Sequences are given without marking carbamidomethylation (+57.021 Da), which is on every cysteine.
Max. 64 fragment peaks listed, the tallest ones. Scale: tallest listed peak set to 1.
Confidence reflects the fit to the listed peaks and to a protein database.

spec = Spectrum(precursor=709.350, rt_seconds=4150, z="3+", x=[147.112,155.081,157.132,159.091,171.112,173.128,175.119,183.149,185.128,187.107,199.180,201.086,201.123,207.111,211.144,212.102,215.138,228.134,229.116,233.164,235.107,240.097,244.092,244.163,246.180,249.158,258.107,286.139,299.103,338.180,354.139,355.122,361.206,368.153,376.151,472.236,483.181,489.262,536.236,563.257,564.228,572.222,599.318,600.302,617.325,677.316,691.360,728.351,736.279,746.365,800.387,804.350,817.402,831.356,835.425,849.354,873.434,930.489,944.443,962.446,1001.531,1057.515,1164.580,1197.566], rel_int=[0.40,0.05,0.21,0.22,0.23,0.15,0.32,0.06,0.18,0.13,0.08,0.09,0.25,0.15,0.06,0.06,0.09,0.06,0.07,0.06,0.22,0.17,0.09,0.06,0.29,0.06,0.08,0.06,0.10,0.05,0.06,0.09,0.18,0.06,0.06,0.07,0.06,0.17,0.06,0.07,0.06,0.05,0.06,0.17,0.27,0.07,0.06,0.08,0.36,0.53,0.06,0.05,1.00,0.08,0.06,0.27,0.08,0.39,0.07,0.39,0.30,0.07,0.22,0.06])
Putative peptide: VADSTM(ox)DLLYALAEQQDVK (firm, 99%)
Modifications: oxidation on M6
Molecular formula: C91H148N22O34S
Matched intensity: 73%
Backbone bonds with an ion: 14 of 18
Matched peaks: 147.11: y1+, 157.13: internal AL-CO, 171.11: b2+, 185.13: internal AL, 201.09: internal AE, 201.12: internal DL-CO, 207.11: internal YA-CO, 229.12: internal DL, 235.11: internal YA, 240.10: internal EQ-H2O, 244.09: internal QD, 246.18: y2+, 258.11: internal EQ, 286.14: b3+, 361.21: y3+, 376.15: internal M(ox)DL, 472.24: y4-NH3+, 489.26: y4+, 599.32: y5-H2O+, 600.30: y5-NH3+, 617.33: y5+, 728.35: y6-H2O+, 736.28: b7+, 746.37: y6+, 817.40: y7+, 831.36: b8-H2O+, 849.35: b8+, 930.49: y8+, 944.44: b9-H2O+, 962.45: b9+, 1001.53: y9+, 1164.58: y10+

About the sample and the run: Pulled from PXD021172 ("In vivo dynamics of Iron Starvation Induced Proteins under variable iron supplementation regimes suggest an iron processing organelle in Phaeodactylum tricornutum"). Material from Phaeodactylum tricornutum was analysed. Experimental condition: material: cells. Digest: trypsin. Instrument used: Q Exactive Plus.